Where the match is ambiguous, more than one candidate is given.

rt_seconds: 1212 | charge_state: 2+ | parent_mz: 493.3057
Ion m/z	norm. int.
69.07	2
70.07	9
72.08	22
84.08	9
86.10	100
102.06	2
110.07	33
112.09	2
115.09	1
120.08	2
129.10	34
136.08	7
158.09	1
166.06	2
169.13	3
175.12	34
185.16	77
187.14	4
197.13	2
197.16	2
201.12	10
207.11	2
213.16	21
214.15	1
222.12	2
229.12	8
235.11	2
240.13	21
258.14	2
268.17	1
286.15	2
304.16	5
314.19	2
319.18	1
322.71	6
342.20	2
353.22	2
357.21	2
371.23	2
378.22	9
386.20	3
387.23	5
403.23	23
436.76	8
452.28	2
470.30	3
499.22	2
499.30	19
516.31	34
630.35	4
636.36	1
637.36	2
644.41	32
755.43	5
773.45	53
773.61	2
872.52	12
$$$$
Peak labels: 72.08 Imm-V; 84.08 Imm-K-NH3; 86.10 Imm-L/I; 102.06 Imm-E; 112.09 Imm-R-NH3; 158.09 y1-NH3; 175.12 y1; 185.16 a2; 201.12 internal VE-CO; 213.16 b2; 229.12 internal VE; 240.13 internal EK-H2O; 258.14 internal EK; 286.15 y2-H2O; 304.16 y2; 314.19 y5-NH3++; 322.71 y5++; 342.20 b3; 353.22 internal EKI-H2O; 357.21 internal VEK; 371.23 internal EKI; 378.22 y6-H2O++; 386.20 y3-NH3; 387.23 y6++; 403.23 y3; 436.76 y7++; 452.28 b4-H2O; 470.30 b4; 516.31 y4; 644.41 y5; 755.43 y6-H2O; 773.45 y6; 872.52 y7
Assignment: IVEKIVER
Match confidence: 99%
Modified residues: none | Molecular formula: C44H80N12O13 | Theoretical neutral mass: 984.5968 Da | Cleavages seen: 7 of 7 | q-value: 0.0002 | Neutral mass: 984.597 Da | Order taken from the database: none

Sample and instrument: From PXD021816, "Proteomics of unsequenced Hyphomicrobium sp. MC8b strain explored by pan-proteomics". Organism of origin: Hyphomicrobium sp. MC8b. Sample conditions: strain: MC8b; material: cells; medium: mineral minimal medium; time: exponential phase; genome: PRJEB40967. Proteolytic enzyme: trypsin. Run on Q Exactive HF.